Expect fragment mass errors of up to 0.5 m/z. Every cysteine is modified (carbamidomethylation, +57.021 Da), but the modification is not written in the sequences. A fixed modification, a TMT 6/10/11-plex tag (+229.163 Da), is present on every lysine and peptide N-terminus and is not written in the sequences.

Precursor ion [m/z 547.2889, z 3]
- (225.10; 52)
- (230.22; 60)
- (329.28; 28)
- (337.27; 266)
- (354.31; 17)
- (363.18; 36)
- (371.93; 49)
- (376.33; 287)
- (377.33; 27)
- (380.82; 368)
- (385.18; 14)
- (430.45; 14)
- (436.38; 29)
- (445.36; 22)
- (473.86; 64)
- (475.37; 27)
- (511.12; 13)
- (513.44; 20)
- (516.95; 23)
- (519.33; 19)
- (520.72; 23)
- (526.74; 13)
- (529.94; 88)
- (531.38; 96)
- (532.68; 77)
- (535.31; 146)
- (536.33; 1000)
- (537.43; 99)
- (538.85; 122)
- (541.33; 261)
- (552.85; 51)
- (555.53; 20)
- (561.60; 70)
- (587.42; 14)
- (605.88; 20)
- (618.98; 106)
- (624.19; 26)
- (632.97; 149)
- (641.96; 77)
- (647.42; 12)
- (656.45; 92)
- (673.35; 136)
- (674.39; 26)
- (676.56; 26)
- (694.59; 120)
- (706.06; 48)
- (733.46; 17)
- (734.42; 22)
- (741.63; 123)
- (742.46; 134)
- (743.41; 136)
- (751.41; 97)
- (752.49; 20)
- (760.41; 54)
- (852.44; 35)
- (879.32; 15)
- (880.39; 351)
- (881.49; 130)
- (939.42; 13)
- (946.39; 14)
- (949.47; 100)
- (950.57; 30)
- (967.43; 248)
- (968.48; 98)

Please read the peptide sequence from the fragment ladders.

The precursor has m/z 547.2889 and charge 3+, which gives a neutral mass of 1638.845 Da.

y ions in order from the C-terminus, measured from water plus a proton (19.018):
y1 376.33: +357.31 = K(+229.16)
y2 536.33: +160.00 = C(+57.02)
y3 673.35: +137.02 = H
y4 760.41: +87.06 = S
Remaining mass between the last y ion and MH+: 879.44 = a stretch that the mass alone does not identify

b series read N-terminus first; origin at a proton (1.007):
b1 329.28: +328.27 = V with the terminal +229.16
b3 531.38: +202.10 = a gap that may be A + M, or D + S, or T + T (this step gives no order)
b5 751.41: +220.03 = a gap that may be G + Y (this step gives no order)
b6 880.39: +128.98 = E
b7 967.43: +87.04 = S
From the last b ion up to MH+ less water: 654.41 = a stretch that the mass alone does not identify

Sequence with mass gaps: V<202.10><220.03>ESHCK.

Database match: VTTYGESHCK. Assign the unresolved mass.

TT weighs 202.095, for the gap of 202.10.
YG weighs 220.085, for the gap of 220.03.
The peptide's calculated mass is 1638.844 Da.

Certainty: 99%
Ion assignments:
| m/z | ion |
|---|---|
| 536.33 | y2 |
| 380.82 | y4^2 |
| 880.39 | b6 |
| 376.33 | y1 |
| 337.27 | y3^2 |
| 541.33 | prec-H2O^3 |
| 967.43 | b7 |
| 632.97 | b9^2 |
| 743.41 | y4-NH3 |
| 673.35 | y3 |
| 742.46 | y4-H2O |
| 881.49 | b6 13C |
| 949.47 | b7-H2O |
| 537.43 | y2 13C |
| 968.48 | b7 13C |
| 751.41 | b5 |
| 531.38 | b3 |
| 656.45 | y9^2 |
| 473.86 | y6^2 |
| 760.41 | y4 |
| 552.85 | b8^2 |
| 950.57 | b7-H2O 13C |
| 329.28 | b1 |
| 475.37 | b7-H2O^2 |
| 377.33 | y1 13C |
| 674.39 | y3 13C |
| 445.36 | y5^2 |
| 752.49 | b5 13C |